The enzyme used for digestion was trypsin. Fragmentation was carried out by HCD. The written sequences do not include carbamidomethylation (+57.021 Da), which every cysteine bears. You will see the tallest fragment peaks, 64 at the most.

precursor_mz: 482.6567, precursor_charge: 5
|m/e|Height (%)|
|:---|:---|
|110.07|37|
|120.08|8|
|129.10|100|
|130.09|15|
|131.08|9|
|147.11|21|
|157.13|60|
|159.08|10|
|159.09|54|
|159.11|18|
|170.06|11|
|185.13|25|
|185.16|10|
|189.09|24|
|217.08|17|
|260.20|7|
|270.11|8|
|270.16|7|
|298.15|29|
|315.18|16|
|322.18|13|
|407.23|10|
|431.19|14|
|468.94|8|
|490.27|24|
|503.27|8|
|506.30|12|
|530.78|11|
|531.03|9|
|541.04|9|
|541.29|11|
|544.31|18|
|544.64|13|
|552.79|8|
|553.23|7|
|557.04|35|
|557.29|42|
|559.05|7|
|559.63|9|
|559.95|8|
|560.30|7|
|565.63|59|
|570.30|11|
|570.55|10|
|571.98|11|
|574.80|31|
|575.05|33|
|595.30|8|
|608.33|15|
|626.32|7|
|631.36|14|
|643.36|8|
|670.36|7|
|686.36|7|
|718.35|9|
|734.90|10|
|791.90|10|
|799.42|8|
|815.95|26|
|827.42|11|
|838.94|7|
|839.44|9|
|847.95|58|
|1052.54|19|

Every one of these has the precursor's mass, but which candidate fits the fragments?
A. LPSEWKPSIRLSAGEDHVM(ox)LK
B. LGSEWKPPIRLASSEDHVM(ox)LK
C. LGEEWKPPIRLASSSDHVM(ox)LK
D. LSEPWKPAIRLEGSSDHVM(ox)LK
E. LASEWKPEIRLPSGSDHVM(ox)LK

Select E (LASEWKPEIRLPSGSDHVM(ox)LK). Ion matches (b and y): 7 for A, 7 for B, 6 for C, 6 for D and 14 for E.

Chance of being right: 0.99
What each peak is: 110.07 [immonium H]; 129.10 [y1-H2O]; 130.09 [y1-NH3]; 131.08 [int(AS-CO)]; 147.11 [y1]; 157.13 [a2]; 159.08 [int(AS)]; 159.09 [immonium W]; 185.13 [b2]; 189.09 [int(SE-CO)]; 217.08 [int(SE)]; 260.20 [y2]; 315.18 [int(WK)]; 322.18 [y5²⁺]; 407.23 [y3]; 490.27 [y13³⁺]; 506.30 [y4]; 565.63 [y15³⁺]; 608.33 [y16³⁺]; 643.36 [y5]; 670.36 [y17³⁺]; 734.90 [y13²⁺]; 799.42 [y14²⁺]; 815.95 [y15-CH4SO²⁺]; 838.94 [y15-H2O²⁺]; 839.44 [y15-NH3²⁺]; 847.95 [y15²⁺]